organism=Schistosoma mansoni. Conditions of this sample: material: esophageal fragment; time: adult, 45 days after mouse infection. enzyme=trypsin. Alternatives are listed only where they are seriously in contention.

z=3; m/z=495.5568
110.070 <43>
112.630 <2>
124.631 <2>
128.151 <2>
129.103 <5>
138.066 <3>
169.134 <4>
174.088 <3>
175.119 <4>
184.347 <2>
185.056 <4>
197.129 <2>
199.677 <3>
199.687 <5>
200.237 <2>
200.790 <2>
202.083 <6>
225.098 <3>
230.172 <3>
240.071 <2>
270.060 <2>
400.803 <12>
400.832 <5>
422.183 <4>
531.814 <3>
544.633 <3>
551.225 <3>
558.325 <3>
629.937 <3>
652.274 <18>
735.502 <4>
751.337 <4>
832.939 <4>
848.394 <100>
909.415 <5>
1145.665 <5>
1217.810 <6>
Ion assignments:
  175.119 y1
  422.183 y3
  551.225 y4
  652.274 y5
  751.337 y6
  848.394 y7
  202.083 b2
  185.056 b2-17
  174.088 a2
  169.134 int PV-28
  197.129 int PV
  225.098 int SH
  110.070 H immonium
Peptide: NSNPSHPVTESC[Carbamidomethyl]R (confidence 99%)
Modifications: carbamidomethylation on C12
Monoisotopic mass: 1483.6474 Da
Bonds covered: 7 of 12
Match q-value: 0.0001
Species: Schistosoma mansoni
Measured neutral mass: 1483.649 Da